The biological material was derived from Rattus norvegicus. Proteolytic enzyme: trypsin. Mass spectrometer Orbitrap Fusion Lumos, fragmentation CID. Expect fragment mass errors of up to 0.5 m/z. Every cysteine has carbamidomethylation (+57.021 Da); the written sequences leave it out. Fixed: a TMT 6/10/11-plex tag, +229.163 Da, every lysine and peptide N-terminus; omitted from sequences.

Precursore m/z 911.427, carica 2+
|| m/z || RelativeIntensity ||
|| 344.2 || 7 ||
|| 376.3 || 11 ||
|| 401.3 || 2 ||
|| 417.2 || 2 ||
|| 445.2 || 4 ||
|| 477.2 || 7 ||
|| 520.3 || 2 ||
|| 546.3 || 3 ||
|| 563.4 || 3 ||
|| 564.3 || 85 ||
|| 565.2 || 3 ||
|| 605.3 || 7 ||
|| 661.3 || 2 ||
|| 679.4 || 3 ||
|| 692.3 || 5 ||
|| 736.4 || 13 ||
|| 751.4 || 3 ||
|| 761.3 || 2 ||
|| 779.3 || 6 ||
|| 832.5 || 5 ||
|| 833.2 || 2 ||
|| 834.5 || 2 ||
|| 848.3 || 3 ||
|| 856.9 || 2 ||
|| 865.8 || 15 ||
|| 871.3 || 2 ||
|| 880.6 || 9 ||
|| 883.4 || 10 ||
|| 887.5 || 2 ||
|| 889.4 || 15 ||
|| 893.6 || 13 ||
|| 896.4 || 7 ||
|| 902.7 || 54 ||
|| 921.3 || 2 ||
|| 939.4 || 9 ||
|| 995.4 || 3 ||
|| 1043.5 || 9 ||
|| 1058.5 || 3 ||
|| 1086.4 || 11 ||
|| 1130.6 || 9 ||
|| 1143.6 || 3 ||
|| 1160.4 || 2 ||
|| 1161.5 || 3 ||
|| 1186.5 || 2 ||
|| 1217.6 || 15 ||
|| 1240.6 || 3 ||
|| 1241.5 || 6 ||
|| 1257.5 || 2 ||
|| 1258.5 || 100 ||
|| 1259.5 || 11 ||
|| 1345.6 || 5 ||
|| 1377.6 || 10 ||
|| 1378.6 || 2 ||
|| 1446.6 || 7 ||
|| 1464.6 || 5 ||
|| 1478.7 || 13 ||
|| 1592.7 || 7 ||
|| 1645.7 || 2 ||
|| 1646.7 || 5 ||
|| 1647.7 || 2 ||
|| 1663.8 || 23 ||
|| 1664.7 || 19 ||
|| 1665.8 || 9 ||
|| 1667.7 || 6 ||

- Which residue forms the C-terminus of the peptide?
  Lysine, i.e. K.

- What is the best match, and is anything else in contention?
  NTCSSCFGDSTK, confident

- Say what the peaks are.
  1258.5 b9
564.3 y3
902.7 precursor-H2O^2
1217.6 y9
1478.7 y11
736.4 y5
376.3 y1
1086.4 b7
1259.5 b9 13C
1377.6 y10
883.4 y6
939.4 b6
1130.6 y8
1043.5 y7
344.2 b1
477.2 y2
1446.6 b11
605.3 b3
779.3 b5
1241.5 b9-NH3
692.3 b4
1345.6 b10
445.2 b2
1240.6 b9-H2O
751.4 a5
1143.6 b8
546.3 y3-H2O
679.4 y4
565.2 y3 13C
1058.5 a7
1378.6 y10 13C
761.3 b5-H2O
921.3 b6-H2O
417.2 a2

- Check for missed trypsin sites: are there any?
  No, none.

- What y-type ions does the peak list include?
  y1, y2, y3, y4, y5, y6, y7, y8, y9, y10 and y11.

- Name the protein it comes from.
  Methanethiol oxidase (Selenbp1, Q8VIF7), residues 78 to 89.